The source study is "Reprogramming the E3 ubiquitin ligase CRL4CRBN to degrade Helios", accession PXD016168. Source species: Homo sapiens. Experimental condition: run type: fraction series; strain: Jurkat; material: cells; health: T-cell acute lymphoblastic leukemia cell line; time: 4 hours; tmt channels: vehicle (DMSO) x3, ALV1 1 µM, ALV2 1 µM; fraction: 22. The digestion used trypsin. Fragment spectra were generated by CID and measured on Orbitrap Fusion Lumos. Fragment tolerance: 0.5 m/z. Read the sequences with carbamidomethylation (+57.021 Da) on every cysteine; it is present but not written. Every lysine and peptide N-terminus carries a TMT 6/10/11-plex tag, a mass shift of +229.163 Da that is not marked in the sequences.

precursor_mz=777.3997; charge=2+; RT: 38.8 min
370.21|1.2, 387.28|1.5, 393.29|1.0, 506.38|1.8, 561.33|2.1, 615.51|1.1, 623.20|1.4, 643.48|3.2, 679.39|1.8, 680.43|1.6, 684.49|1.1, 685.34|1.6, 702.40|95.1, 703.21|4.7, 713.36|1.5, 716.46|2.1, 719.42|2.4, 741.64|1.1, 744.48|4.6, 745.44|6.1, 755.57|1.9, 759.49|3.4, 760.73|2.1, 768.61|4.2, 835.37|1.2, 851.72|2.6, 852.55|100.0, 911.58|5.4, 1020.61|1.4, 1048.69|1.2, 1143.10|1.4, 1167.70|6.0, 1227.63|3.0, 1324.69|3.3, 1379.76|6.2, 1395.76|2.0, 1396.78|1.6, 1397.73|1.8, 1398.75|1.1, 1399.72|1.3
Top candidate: PPQQGDPAFPDR 99%
Modifications: only the fixed ones; Elemental formula: C66[13C]4H105N18[15N]O21; Bond coverage: 5 of 11; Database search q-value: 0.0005; Protein: Rho-related GTP-binding protein RhoU (RHOU, Q7L0Q8); Protein positions: 2-13; Protein's organism: Homo sapiens; Order not fixed by the main ion series: P2-D6, P7-A8, P10-D11
Fragment assignments:
b6: 852.55
y6: 702.40
b11: 1379.76
b9: 1167.70
y6 13C: 703.21
prec-H2O++: 768.61
y11: 1227.63
b5-H2O: 719.42
y3: 387.28
b8: 1020.61